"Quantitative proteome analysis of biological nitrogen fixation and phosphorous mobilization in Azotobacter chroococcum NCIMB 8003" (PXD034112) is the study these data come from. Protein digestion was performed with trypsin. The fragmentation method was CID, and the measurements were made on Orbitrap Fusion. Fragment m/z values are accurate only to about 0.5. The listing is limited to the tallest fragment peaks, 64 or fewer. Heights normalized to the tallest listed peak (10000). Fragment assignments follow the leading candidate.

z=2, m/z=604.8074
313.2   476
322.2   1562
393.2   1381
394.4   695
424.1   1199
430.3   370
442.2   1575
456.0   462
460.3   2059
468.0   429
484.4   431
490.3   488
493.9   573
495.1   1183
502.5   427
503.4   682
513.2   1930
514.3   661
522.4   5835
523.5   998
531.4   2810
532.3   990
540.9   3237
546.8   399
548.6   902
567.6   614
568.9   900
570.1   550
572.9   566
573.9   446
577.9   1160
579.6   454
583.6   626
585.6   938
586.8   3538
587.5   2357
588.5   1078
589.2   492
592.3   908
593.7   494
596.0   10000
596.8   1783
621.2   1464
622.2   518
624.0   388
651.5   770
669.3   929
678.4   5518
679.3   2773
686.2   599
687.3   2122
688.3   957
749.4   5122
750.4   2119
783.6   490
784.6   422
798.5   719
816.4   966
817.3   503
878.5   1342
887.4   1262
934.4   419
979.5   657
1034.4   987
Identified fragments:
  596.0 precursor-18^2
  522.4 y4
  678.4 y6
  749.4 y7
  540.9 y10^2
  531.4 b6
  679.3 y6 13C
  687.3 b8
  750.4 y7 13C
  460.3 b5
  513.2 b6-18
  442.2 b5-18
  322.2 y2
  621.2 y5
  393.2 y3
  878.5 y8
  887.4 b10
  523.5 y4 13C
  532.3 b6 13C
  1034.4 b11
  816.4 b9
  688.3 b8 13C
  669.3 b8-18
  798.5 b9-18
  503.4 a6
  514.3 b6-18 13C
  979.5 y9
  622.2 y5 13C
  817.3 b9 13C
  490.3 y9^2
  313.2 b4-18
Sequence: GATTEAGVEAFR
Chance of being right: 99%
Mods: none
Calculated monoisotopic mass: 1207.5833 Da
Precursor mass error: +14.0 ppm
Bond coverage: 10 of 11
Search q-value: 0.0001